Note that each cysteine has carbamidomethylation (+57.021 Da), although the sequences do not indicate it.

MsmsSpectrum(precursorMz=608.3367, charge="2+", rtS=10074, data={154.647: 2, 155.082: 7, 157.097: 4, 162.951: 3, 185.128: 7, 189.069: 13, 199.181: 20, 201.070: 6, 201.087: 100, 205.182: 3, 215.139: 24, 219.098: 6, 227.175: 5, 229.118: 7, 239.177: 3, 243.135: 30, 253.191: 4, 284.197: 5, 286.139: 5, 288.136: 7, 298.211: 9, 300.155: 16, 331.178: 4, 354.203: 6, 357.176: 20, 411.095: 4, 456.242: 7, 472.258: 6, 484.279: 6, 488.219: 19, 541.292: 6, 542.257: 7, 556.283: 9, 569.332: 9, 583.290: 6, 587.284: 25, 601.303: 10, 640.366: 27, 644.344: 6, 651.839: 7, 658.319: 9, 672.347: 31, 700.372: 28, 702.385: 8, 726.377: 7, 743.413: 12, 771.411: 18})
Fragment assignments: b2 at 189.069; y2-H2O at 201.087; y2 at 219.098; internal-AVL at 284.197; internal-GVE at 286.139; b3 at 288.136; internal-LAL at 298.211; internal-VEA at 300.155; internal-GVEA at 357.176; b5 at 488.219; b6 at 587.284; b7 at 700.372; a8 at 743.413; b8 at 771.411
Ranking:
- MGVEAVLALLEA [favoured, 65%]
- MGVEAVIALLEA [outside chance, 30%]
Leucine and isoleucine cannot be told apart here.
Measured neutral mass: 1214.659 Da

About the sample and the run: The study asks how the proteome of the anoxia-tolerant crucian carp responds to anoxia and reoxygenation. Brain, heart and liver from fish kept in normoxia, five days of anoxia, or five days of anoxia plus one day of reoxygenation (six fish per group) were analysed by label-free proteomics. Experimental condition: organism: Carassius carassius. Proteolytic enzyme: trypsin. Tandem mass spectra were obtained on Q Exactive.